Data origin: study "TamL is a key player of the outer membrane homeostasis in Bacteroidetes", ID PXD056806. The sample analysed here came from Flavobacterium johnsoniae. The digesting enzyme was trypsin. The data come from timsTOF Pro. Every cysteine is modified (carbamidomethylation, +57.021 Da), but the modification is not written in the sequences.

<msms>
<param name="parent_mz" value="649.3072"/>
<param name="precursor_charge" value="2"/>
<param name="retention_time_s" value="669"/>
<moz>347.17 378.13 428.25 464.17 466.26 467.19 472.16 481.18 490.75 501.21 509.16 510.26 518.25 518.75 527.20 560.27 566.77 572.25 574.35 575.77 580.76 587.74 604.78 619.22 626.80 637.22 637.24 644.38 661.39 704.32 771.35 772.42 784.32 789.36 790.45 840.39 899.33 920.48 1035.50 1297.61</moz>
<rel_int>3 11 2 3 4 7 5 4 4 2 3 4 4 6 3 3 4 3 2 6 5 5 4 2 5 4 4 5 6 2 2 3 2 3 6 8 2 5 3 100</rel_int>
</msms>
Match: FDDMQSKPTTK (firm, 99%)
Molecular formula: C55H88N14O20S
Calculated monoisotopic mass: 1296.6020 Da
Error: -1.7 ppm
Cleavages seen: 6 of 10
Neutral mass: 1296.600 Da
Order taken from the database: K7-K11
Peak identities: 574.35 -> y5 | 661.39 -> y6 | 920.48 -> y8 | 1035.50 -> y9 | 518.25 -> y9++ | 575.77 -> y10++ | 378.13 -> b3 | 509.16 -> b4 | 637.22 -> b5 | 428.25 -> y4-H2O | 772.42 -> y7-NH3 | 566.77 -> y10-H2O++ | 619.22 -> b5-H2O